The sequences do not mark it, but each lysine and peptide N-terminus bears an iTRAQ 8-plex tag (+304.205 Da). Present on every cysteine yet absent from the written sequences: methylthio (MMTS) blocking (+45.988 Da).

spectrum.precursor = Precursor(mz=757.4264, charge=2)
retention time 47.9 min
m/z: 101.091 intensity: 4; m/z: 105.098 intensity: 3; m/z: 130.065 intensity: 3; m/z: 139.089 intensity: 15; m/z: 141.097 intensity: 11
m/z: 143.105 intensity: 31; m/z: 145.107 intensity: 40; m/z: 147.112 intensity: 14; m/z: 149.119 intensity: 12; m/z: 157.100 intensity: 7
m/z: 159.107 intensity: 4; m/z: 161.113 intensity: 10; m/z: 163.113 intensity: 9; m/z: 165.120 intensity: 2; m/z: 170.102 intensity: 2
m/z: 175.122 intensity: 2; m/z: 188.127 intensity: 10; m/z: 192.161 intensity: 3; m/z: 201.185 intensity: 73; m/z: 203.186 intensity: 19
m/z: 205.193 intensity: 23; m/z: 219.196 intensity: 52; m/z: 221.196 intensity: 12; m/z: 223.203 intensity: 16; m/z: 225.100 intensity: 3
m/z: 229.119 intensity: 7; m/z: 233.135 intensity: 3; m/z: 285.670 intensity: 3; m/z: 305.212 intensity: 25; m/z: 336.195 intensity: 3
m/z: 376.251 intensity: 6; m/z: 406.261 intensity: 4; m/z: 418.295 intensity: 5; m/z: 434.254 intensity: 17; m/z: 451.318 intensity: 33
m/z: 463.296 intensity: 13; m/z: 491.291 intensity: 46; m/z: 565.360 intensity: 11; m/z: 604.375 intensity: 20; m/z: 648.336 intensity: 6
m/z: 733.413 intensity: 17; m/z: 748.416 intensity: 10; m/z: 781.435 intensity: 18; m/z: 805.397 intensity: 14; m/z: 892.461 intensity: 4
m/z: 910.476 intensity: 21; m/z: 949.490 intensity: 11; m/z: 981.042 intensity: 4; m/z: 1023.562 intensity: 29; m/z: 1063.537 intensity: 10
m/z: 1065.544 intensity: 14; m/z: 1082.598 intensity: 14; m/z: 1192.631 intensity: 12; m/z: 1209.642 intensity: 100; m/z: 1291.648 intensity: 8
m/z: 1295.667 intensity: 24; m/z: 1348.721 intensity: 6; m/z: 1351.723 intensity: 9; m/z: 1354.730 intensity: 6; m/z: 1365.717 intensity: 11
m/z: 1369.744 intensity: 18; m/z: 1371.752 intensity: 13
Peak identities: 451.318 -> y1 | 565.360 -> y2 | 781.435 -> y4 | 910.476 -> y5 | 1023.562 -> y6 | 491.291 -> b1 | 604.375 -> b2 | 733.413 -> b3 | 949.490 -> b5 | 1063.537 -> b6 | 892.461 -> y5-H2O | 463.296 -> a1 | 748.416 -> precursor-H2O²⁺ | 305.212 -> intact tag
Plausible peptides:
  WIESENK 0.95
Mods: only the fixed ones
Calculated monoisotopic mass: 1512.8398 Da
Precursor error: -1.0 ppm
Share of listed intensity explained: 28%
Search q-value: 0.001
Precursor neutral mass: 1512.838 Da
Order not shown by the fragments: S4-E5

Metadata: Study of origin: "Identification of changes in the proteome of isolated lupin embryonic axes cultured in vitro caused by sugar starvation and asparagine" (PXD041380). Species in the dataset: Lupinus albus and Lupinus mutabilis. Sample details: material: embryonic axes; time: 96 h in vitro culture; medium: Heller medium. Digestion enzyme: trypsin. These spectra were measured on Q Exactive.